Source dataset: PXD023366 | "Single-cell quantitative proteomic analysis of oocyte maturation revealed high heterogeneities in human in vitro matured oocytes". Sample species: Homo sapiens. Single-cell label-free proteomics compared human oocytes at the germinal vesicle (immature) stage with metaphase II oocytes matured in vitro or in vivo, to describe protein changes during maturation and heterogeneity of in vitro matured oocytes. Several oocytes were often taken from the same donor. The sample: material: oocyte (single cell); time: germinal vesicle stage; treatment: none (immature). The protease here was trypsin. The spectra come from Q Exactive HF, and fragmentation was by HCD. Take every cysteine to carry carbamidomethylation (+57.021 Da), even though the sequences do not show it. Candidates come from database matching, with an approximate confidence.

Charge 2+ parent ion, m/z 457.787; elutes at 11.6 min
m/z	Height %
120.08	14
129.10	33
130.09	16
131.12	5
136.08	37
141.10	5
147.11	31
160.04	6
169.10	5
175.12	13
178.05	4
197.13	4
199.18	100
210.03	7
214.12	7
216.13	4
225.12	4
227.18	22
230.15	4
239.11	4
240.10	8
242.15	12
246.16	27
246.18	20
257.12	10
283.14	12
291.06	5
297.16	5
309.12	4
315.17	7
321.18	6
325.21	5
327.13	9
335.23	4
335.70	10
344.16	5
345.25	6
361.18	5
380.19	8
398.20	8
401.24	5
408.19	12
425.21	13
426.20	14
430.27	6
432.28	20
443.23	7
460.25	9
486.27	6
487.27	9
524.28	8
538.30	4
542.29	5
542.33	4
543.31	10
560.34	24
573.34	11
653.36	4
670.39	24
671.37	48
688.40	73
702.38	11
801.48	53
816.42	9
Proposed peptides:
#1 ILQQSVVK - 99%
Mods: none; Share of listed intensity explained: 61%; From protein: Phosducin-like protein 3 (PDCL3, Q9H2J4); Location: 39-46; Protein's organism: Homo sapiens; Measured neutral mass: 913.559 Da
Peaks accounted for: 147.11 is y1 +K | 246.18 is y2 +V | 345.25 is y3 +V | 432.28 is y4 +S | 560.34 is y5 +Q | 688.40 is y6 +Q | 801.48 is y7 +L | 401.24 is y7(2+) | 227.18 is b2 +IL | 129.10 is y1-H2O | 130.09 is y1-NH3 | 542.33 is y5-H2O | 543.31 is y5-NH3 | 670.39 is y6-H2O | 671.37 is y6-NH3 | 335.70 is y6-H2O(2+) | 199.18 is a2 | 242.15 is int(LQ) | 257.12 is int(QQ) | 297.16 is int(QSV-H2O) | 315.17 is int(QSV) | 344.16 is int(QQS) | 443.23 is int(QQSV)